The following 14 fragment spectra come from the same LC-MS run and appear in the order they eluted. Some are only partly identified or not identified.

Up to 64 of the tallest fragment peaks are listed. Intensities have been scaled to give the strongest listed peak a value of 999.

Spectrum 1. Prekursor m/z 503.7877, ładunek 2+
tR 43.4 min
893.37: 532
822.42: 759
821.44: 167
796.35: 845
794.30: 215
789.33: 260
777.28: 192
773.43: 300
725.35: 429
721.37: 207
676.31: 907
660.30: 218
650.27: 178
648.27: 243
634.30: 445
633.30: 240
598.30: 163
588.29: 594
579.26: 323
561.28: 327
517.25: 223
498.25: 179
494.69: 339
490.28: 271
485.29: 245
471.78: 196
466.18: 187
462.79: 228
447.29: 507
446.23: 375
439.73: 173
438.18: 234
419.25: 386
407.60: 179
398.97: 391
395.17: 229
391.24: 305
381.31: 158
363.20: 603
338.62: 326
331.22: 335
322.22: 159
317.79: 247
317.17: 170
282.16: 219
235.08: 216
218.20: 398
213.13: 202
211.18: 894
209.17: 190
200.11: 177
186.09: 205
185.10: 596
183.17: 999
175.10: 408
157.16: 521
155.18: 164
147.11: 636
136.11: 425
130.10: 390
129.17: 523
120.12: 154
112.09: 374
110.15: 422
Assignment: unknown

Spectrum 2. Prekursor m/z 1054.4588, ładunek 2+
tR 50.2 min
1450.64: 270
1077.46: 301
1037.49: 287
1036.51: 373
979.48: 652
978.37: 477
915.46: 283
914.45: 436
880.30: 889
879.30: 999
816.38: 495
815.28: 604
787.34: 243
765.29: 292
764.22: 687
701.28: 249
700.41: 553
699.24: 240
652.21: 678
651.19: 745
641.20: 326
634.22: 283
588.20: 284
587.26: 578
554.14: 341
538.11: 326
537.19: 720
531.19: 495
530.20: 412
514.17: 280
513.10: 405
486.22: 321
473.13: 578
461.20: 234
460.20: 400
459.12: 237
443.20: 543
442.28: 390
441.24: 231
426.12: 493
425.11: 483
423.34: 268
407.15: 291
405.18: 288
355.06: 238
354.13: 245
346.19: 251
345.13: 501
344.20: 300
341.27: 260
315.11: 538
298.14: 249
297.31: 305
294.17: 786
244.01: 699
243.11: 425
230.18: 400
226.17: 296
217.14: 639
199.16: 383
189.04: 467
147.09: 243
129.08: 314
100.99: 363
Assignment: SEQN(deam)AQGADEVVDLNNEM(ox)K, weak, 45% or SEQ(deam)NAQGADEVVDLNNEM(ox)K, weak, 40% or SEQNAQ(deam)GADEVVDLNNEM(ox)K, very weak, 10%
Peak identities (best match):
| m/z | ion |
|---|---|
| 129.08 | y1-H2O |
| 147.09 | y1 |
| 189.04 | a2 |
| 217.14 | b2 |
| 294.17 | y2 |
| 345.13 | b3 |
| 405.18 | y3-H2O |
| 423.34 | y3 |
| 460.20 | b4 |
| 513.10 | b5-H2O |
| 531.19 | b5 |
| 537.19 | y4 |
| 538.11 | y4+i |
| 634.22 | y5-NH3 |
| 641.20 | b6-H2O |
| 651.19 | y5 |
| 699.24 | b7-NH3 |
| 764.22 | y6 |
| 765.29 | y6+i |
| 787.34 | b8 |
| 879.30 | y7 |
| 978.37 | y8 |
| 1077.46 | y9 |

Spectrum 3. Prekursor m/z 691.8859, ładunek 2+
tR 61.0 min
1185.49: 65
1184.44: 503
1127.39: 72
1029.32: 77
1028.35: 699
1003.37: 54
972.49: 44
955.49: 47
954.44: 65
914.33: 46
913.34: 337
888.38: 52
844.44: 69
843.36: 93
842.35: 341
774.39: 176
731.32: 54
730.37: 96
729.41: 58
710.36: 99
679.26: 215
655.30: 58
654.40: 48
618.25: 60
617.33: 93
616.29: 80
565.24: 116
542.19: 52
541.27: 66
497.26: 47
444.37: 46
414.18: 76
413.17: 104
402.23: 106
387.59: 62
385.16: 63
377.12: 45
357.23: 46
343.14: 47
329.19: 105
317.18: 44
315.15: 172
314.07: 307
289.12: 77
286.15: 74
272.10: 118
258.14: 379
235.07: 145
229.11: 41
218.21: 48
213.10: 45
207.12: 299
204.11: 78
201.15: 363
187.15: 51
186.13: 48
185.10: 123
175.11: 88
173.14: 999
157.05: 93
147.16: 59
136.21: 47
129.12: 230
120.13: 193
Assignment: (+26)-TGEVQLLGNQIGK, weak, 40%
Peak identities:
| m/z | ion |
|---|---|
| 129.12 | y1-H2O |
| 147.16 | y1 |
| 157.05 | a2 |
| 185.10 | b2 |
| 187.15 | y2-NH3 |
| 204.11 | y2 |
| 286.15 | a3 |
| 314.07 | b3 |
| 317.18 | y3 |
| 385.16 | a4 |
| 413.17 | b4 |
| 616.29 | y6 |
| 654.40 | b6 |
| 729.41 | y7 |
| 842.35 | y8 |
| 843.36 | y8+i |

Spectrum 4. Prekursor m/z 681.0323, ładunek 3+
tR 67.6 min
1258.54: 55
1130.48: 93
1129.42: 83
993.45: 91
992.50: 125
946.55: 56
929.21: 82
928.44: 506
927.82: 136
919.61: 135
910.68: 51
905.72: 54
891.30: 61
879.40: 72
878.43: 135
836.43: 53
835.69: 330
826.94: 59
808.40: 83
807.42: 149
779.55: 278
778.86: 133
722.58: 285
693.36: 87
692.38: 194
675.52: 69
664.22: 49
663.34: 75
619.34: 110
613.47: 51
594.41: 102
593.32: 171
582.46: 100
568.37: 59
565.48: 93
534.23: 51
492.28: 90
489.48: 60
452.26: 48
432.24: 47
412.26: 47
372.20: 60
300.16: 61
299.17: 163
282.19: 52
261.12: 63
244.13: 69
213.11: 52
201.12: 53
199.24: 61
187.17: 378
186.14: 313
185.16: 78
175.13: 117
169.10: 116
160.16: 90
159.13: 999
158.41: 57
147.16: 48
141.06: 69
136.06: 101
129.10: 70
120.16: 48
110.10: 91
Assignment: SVGQLLK(cam)EHNADVTGFIR, moderate, 75%
Peak identities:
| m/z | ion |
|---|---|
| 110.10 | immonium H |
| 120.16 | immonium F |
| 159.13 | a2 |
| 169.10 | b2-H2O |
| 175.13 | y1 |
| 187.17 | b2 |
| 244.13 | b3 |
| 372.20 | b4 |
| 492.28 | y4 |
| 565.48 | y10^2 |
| 582.46 | b10^2 |
| 593.32 | y5 |
| 619.34 | y16^3 |
| 692.38 | y6 |
| 693.36 | y6+i |
| 722.58 | y12^2 |
| 778.86 | y13^2 |
| 807.42 | y7 |
| 808.40 | y7+i |
| 835.69 | y14^2 |
| 878.43 | y8 |
| 879.40 | y8+i |
| 928.44 | y16^2 |
| 992.50 | y9 |
| 993.45 | y9+i |
| 1129.42 | y10 |
| 1258.54 | y11 |

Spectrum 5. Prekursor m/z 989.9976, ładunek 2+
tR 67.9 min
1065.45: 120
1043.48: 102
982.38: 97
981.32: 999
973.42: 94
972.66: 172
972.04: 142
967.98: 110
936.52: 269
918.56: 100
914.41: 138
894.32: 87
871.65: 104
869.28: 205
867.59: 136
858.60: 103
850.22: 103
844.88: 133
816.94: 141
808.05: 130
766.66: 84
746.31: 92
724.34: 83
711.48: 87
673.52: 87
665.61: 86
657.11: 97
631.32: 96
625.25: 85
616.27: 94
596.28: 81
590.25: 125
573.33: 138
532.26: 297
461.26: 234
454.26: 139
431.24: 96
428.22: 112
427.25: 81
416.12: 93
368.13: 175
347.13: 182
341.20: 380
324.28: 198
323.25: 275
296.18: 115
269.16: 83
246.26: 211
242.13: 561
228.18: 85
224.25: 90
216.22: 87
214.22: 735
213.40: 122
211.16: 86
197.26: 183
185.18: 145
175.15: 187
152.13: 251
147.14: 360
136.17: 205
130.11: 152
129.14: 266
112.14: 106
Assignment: QIVLNC(cam)GEEPSVVANTVK, carrying a sodium ion in place of a proton (+21.982 Da) at an undetermined site, strong, 90%
Peak identities:
| m/z | ion |
|---|---|
| 129.14 | y1-H2O |
| 147.14 | y1 |
| 214.22 | a2 |
| 228.18 | y2-H2O |
| 242.13 | b2 |
| 246.26 | y2 |
| 323.25 | b3-H2O |
| 341.20 | b3 |
| 347.13 | y3 |
| 454.26 | b4 |
| 461.26 | y4 |
| 532.26 | y5 |
| 631.32 | y6 |
| 914.41 | y9 |
| 936.52 | b8 |
| 981.32 | prec-H2O^2 |
| 1043.48 | y10 |
| 1065.45 | b9 |

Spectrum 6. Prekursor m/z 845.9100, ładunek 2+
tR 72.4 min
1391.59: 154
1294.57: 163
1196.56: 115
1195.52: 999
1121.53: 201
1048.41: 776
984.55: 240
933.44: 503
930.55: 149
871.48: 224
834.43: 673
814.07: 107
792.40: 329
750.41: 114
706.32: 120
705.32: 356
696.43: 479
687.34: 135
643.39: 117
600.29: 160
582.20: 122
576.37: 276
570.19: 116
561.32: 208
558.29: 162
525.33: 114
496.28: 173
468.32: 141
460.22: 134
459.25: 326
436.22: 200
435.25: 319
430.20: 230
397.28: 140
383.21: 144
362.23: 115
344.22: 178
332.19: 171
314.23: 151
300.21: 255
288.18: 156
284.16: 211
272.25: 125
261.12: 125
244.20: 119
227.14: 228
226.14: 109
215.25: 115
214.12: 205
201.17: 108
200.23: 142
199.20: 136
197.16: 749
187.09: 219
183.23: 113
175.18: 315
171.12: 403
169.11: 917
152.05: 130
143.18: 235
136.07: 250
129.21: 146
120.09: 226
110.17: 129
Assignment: LGEPVFDVQ(deam)EC(cam)QIR, very strong, 98%
PTMs: deamidation on Q9 and carbamidomethylation on C11 | Mass error: +1.3 ppm | Backbone bonds with an ion: 11 of 13
Peak identities:
| m/z | ion |
|---|---|
| 120.09 | immonium F |
| 143.18 | a2 |
| 171.12 | b2 |
| 175.18 | y1 |
| 272.25 | a3 |
| 288.18 | y2 |
| 300.21 | b3 |
| 397.28 | b4 |
| 468.32 | a5 |
| 496.28 | b5 |
| 558.29 | y4-H2O |
| 576.37 | y4 |
| 643.39 | b6 |
| 687.34 | y5-H2O or y11-H2O^2 |
| 696.43 | y11^2 |
| 705.32 | y5 |
| 706.32 | y5+i |
| 834.43 | y6 |
| 933.44 | y7 |
| 1048.41 | y8 |
| 1195.52 | y9 |
| 1196.56 | y9+i |
| 1294.57 | y10 |
| 1391.59 | y11 |

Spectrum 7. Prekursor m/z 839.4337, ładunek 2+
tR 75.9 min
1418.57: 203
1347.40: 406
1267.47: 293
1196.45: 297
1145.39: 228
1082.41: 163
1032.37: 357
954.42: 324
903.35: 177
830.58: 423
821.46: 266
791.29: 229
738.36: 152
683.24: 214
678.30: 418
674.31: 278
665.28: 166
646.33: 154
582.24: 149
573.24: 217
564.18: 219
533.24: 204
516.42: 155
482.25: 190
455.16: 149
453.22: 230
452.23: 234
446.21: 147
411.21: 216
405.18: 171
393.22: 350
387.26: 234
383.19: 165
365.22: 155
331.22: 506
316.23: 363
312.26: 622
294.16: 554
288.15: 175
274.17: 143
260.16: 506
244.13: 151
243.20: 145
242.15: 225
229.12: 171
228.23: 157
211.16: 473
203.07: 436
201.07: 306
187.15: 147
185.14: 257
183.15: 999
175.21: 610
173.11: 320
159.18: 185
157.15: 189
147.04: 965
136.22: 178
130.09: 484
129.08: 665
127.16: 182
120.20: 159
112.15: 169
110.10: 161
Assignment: (+26)-AITVANQYISWTER, strong, 85%
PTMs: an acetaldehyde adduct on the N-terminus | Mass error: +0.4 ppm | Backbone bonds with an ion: 10 of 13
Peak identities:
| m/z | ion |
|---|---|
| 136.22 | immonium Y |
| 157.15 | y1-H2O |
| 159.18 | immonium W |
| 175.21 | y1 |
| 183.15 | a2 |
| 211.16 | b2 |
| 294.16 | b3-H2O |
| 312.26 | b3 |
| 383.19 | a4 |
| 387.26 | y3-H2O |
| 393.22 | b4-H2O |
| 405.18 | y3 |
| 411.21 | b4 |
| 482.25 | b5 |
| 573.24 | y4-H2O |
| 678.30 | y5 |
| 791.29 | y6 |
| 830.58 | prec-H2O^2 |
| 954.42 | y7 |
| 1082.41 | y8 |
| 1196.45 | y9 |
| 1267.47 | y10 |

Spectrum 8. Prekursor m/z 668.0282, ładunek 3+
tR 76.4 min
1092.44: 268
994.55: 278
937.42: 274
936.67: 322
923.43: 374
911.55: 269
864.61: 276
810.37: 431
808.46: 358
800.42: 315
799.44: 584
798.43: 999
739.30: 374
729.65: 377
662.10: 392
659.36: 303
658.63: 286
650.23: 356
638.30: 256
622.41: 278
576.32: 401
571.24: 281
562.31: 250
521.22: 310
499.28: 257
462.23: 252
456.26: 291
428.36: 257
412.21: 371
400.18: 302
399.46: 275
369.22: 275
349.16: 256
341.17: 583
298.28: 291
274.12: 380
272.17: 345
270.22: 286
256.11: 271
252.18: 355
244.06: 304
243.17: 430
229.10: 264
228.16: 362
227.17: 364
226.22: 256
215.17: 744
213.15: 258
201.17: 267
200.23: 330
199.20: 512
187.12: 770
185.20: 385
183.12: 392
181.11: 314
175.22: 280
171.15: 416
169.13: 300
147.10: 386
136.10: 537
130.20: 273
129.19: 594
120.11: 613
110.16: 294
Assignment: GDTINYALLEIPSDKVPR picked at isotope +1, strong, 90%
PTMs: none | Backbone bonds with an ion: 7 of 17
Peak identities:
| m/z | ion |
|---|---|
| 136.10 | immonium Y |
| 175.22 | y1 |
| 256.11 | b3-H2O |
| 272.17 | y2 |
| 274.12 | b3 |
| 369.22 | b4-H2O |
| 456.26 | y8^2 |
| 499.28 | y4 |
| 521.22 | y9^2 |
| 798.43 | y7 |
| 799.44 | y7+i |
| 864.61 | y15^2 |
| 911.55 | y8 |

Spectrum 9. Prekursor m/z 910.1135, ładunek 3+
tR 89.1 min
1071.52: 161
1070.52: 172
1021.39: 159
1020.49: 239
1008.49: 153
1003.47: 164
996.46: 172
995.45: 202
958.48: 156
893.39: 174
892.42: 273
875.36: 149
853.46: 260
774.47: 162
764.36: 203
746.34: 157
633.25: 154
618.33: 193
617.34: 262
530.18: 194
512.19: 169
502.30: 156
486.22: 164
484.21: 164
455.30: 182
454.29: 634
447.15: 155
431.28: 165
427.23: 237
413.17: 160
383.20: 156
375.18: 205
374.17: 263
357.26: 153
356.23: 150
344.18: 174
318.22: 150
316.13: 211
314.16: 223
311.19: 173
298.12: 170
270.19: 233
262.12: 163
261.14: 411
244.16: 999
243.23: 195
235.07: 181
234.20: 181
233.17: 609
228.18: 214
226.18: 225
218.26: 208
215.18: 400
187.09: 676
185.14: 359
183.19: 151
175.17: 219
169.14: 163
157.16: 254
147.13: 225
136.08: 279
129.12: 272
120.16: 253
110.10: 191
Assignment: TIESVEGPYGEEGM(ox)IVQQFYPLPK picked at isotope +1, very strong, 99%
PTMs: oxidation on M14 | Backbone bonds with an ion: 12 of 23
Peak identities:
| m/z | ion |
|---|---|
| 120.16 | immonium F |
| 129.12 | y1-H2O |
| 136.08 | immonium Y |
| 147.13 | y1 |
| 187.09 | a2 |
| 215.18 | b2 |
| 226.18 | y2-H2O |
| 244.16 | y2 |
| 316.13 | a3 |
| 344.18 | b3 |
| 357.26 | y3 |
| 413.17 | b4-H2O |
| 431.28 | b4 |
| 454.29 | y4 |
| 455.30 | y4+i |
| 502.30 | a5 |
| 530.18 | b5 |
| 617.34 | y5 |
| 764.36 | y6 |
| 892.42 | y7 |
| 893.39 | y7+i |
| 1003.47 | y8-NH3 |
| 1020.49 | y8 |
| 1021.39 | y8+i |

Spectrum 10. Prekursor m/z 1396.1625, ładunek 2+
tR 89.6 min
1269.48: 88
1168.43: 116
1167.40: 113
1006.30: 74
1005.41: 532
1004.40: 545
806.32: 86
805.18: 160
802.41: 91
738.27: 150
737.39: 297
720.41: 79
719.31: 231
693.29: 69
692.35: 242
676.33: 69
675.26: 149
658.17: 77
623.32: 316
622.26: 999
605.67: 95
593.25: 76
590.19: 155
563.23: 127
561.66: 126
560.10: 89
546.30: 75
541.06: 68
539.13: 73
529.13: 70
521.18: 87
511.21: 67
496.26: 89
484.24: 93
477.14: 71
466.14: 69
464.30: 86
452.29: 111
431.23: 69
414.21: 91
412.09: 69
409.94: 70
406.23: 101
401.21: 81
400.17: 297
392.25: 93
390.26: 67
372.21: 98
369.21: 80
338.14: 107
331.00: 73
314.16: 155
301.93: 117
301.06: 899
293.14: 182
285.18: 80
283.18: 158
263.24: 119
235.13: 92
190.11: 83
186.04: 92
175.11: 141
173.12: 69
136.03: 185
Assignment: DGQVYELPDTYIETYPGLN(deam)GLNYR, strong, 95%
PTMs: deamidation on N19 | Mass error: +2.9 ppm | Backbone bonds with an ion: 13 of 23
Peak identities:
| m/z | ion |
|---|---|
| 136.03 | immonium Y |
| 173.12 | b2 |
| 175.11 | y1 |
| 283.18 | b3-H2O |
| 301.06 | b3 |
| 338.14 | y2 |
| 372.21 | a4 |
| 400.17 | b4 |
| 401.21 | b4+i |
| 452.29 | y3 |
| 546.30 | b5-NH3 |
| 563.23 | b5 |
| 622.26 | y5 |
| 623.32 | y5+i |
| 675.26 | b6-NH3 |
| 676.33 | b6-NH3+i |
| 692.35 | b6 |
| 693.29 | b6+i |
| 719.31 | y6-H2O |
| 737.39 | y6 |
| 738.27 | y6+i |
| 805.18 | b7 |
| 806.32 | b7+i |
| 1004.40 | y9 |
| 1167.40 | y10 |

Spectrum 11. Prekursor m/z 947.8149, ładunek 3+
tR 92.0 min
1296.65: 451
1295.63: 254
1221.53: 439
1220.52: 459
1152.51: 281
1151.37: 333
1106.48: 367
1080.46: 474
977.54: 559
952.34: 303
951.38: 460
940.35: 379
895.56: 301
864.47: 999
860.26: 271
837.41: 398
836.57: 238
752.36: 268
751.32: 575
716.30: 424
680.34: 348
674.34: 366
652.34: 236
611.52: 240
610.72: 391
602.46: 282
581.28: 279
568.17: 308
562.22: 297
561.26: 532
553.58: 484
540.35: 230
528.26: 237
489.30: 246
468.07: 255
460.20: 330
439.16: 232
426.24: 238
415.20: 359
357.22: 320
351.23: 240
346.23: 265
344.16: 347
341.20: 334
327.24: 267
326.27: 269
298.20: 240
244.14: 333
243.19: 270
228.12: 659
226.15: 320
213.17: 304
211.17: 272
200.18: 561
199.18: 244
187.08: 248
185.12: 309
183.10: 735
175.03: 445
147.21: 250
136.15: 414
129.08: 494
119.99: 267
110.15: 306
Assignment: LGLHC(cam)VALLENPIGTTAENYLTNGNR picked at isotope +1, moderate, 70% or LGLHC(cam)VALLEN(deam)PIGTTAENYLTNGNR, very weak, 10%
Peak identities (best match):
| m/z | ion |
|---|---|
| 110.15 | immonium H |
| 136.15 | immonium Y |
| 175.03 | y1 |
| 211.17 | b4^2 |
| 346.23 | y3 |
| 460.20 | y4 |
| 489.30 | b9^2 |
| 561.26 | y5 |
| 581.28 | b5 |
| 610.72 | b11^2 |
| 652.34 | a6 |
| 674.34 | y6 |
| 680.34 | b6 |
| 716.30 | b13^2 |
| 751.32 | b7 |
| 752.36 | b7+i |
| 836.57 | b16-H2O^2 |
| 837.41 | y7 |
| 864.47 | b8 |
| 951.38 | y8 |
| 952.34 | y8+i |
| 977.54 | b9 |
| 1080.46 | y9 |
| 1106.48 | b10 |
| 1151.37 | y10 |
| 1152.51 | y10+i |
| 1220.52 | b11 |
| 1221.53 | b11+i |

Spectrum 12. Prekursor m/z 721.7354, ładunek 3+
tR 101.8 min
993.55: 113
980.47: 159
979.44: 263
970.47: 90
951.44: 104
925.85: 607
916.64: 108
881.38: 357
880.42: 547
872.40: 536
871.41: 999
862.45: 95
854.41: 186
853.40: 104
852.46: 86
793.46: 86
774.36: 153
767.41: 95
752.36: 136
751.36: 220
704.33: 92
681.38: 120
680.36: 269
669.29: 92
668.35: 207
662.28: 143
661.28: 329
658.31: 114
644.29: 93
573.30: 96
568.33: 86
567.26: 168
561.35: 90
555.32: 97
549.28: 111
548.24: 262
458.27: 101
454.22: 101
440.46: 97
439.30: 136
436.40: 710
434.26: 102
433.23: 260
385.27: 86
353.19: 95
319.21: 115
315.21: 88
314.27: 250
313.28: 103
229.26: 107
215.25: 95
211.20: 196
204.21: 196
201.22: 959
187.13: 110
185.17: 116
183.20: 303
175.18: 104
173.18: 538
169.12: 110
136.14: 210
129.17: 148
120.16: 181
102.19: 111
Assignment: SIIPPGTTLLAEVPLLDNN(deam)GK, very strong, 98%
PTMs: deamidation on N19 | Mass error: +0.4 ppm | Backbone bonds with an ion: 13 of 20
Peak identities:
| m/z | ion |
|---|---|
| 129.17 | y1-H2O |
| 173.18 | a2 |
| 183.20 | b2-H2O |
| 187.13 | y2-NH3 |
| 201.22 | b2 |
| 204.21 | y2 |
| 314.27 | b3 |
| 319.21 | y3 |
| 433.23 | y4 |
| 434.26 | y4+i |
| 436.40 | y8^2 |
| 548.24 | y5 |
| 549.28 | y5+i |
| 644.29 | y6-NH3 |
| 661.28 | y6 |
| 662.28 | y6+i |
| 767.41 | b8 |
| 774.36 | y7 |
| 853.40 | y8-H2O |
| 854.41 | y8-NH3 |
| 862.45 | b9-H2O |
| 871.41 | y8 |
| 872.40 | y8+i |
| 880.42 | b9 |
| 881.38 | b9+i |
| 925.85 | y18^2 |
| 970.47 | y9 |
| 993.55 | b10 |

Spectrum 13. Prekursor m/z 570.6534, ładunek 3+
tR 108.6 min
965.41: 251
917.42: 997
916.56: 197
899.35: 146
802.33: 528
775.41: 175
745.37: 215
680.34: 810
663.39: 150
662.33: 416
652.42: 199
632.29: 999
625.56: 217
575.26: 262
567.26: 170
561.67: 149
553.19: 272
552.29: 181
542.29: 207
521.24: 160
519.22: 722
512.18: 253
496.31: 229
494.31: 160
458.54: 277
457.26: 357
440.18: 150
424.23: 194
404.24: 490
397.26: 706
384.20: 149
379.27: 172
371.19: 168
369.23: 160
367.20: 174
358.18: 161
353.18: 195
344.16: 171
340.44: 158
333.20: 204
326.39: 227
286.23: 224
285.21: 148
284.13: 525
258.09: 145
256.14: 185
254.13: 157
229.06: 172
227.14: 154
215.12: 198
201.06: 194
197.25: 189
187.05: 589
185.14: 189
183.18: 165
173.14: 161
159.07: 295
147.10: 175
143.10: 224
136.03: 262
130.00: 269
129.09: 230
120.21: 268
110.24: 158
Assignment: (ac)-KLLPWIDGLLDAGEK, moderate, 80%
Peak identities:
| m/z | ion |
|---|---|
| 129.09 | y1-H2O |
| 130.00 | y1-NH3 |
| 143.10 | a1 |
| 147.10 | y1 |
| 159.07 | immonium W |
| 256.14 | a2 |
| 258.09 | y2-H2O |
| 284.13 | b2 |
| 333.20 | y3 |
| 369.23 | a3 |
| 379.27 | b3-H2O |
| 397.26 | b3 |
| 404.24 | y4 |
| 494.31 | b4 |
| 519.22 | y5 |
| 632.29 | y6 |
| 652.42 | a5 |
| 662.33 | b5-H2O |
| 680.34 | b5 |
| 745.37 | y7 |
| 775.41 | b6-H2O |
| 802.33 | y8 |
| 917.42 | y9 |
| 965.41 | b8 |

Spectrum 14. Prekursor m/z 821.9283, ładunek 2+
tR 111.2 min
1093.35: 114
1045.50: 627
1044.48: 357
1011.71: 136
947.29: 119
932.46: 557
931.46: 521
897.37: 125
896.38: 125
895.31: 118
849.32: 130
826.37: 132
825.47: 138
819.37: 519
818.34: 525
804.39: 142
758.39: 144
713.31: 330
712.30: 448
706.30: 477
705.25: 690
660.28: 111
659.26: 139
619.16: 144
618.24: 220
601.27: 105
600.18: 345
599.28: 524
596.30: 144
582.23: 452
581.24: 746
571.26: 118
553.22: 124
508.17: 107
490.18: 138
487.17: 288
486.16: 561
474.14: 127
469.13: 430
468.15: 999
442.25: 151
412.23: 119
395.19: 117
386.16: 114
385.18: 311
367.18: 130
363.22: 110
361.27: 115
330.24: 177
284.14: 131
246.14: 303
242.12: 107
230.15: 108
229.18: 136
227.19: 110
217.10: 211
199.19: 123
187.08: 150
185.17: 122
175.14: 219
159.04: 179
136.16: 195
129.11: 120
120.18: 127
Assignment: C(cam)LQ(-nh3)TLLLLSQEDAR, moderate, 75%
Peak identities:
| m/z | ion |
|---|---|
| 175.14 | y1 |
| 246.14 | y2 or a2 |
| 361.27 | y3 |
| 367.18 | b3-H2O |
| 385.18 | b3 |
| 386.16 | b3+i |
| 468.15 | b4-H2O |
| 469.13 | b4-H2O+i |
| 486.16 | b4 |
| 490.18 | y4 |
| 571.26 | a5 |
| 581.24 | b5-H2O |
| 599.28 | b5 |
| 618.24 | y5 |
| 705.25 | y6 |
| 712.30 | b6 |
| 818.34 | y7 |
| 825.47 | b7 |
| 931.46 | y8 |
| 1044.48 | y9 |

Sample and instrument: The material is from Salmonella phage SPN3US. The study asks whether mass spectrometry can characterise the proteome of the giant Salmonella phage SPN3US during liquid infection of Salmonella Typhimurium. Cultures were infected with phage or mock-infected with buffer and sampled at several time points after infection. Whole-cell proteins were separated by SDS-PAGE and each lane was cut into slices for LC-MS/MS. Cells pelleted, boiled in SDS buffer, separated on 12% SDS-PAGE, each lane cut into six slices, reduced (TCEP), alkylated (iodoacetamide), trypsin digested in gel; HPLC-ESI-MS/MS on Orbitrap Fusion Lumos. The sample: material: cells; medium: M9CA medium with glucose. For digestion, trypsin was used. MS used: Orbitrap Fusion Lumos. Fragment m/z values are accurate only to about 0.5.